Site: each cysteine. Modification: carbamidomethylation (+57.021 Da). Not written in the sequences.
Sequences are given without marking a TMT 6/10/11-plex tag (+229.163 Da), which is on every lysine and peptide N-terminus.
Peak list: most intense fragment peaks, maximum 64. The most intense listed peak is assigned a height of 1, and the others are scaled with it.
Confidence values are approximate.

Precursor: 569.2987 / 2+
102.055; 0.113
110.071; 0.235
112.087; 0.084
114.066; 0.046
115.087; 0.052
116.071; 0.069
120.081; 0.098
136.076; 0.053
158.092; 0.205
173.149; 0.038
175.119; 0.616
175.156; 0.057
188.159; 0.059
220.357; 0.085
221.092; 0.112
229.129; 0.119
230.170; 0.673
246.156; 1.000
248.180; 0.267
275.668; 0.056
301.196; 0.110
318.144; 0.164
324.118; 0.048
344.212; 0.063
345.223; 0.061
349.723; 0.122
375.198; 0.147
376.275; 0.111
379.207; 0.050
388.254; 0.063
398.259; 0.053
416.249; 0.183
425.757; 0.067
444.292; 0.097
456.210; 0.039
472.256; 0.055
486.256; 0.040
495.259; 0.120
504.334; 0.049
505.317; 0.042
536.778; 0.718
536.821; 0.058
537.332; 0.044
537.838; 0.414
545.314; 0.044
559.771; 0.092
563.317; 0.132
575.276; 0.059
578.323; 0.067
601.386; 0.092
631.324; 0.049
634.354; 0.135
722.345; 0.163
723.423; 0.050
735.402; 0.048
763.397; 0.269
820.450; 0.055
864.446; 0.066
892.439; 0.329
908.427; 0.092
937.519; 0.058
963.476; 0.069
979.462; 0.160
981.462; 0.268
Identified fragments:
ion	m/z
y1 +R	175.119
y2 +A	246.156
y3 +E	375.198
y5 +AE	575.276
y6 +F	722.345
b1 +W	416.249
b2 +F	563.317
b3 +A	634.354
b4 +E	763.397
b5 +E	892.439
b6 +A	963.476
y1-NH3	158.092
y2-NH3	229.129
a1	388.254
a4	735.402
a5	864.446
immonium E	102.055
immonium R-NH3	112.087
immonium F	120.081
intact tag	230.170
Possible identities: {"WFAEEAR": "99%"}
Modifications: only the fixed ones; Formula: C50[13C]4H77N12[15N]O14; Calculated mass: 1136.5817 Da; Error: +1.0 ppm; Intensity explained: 49%; Order not fixed by the main ion series: none

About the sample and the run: Sample: Oceanidesulfovibrio marinus. Sample conditions: run type: fraction series; strain: CS1; material: cells. The peptides result from digestion with trypsin. MS/MS on Q Exactive Plus, fragmentation by HCD.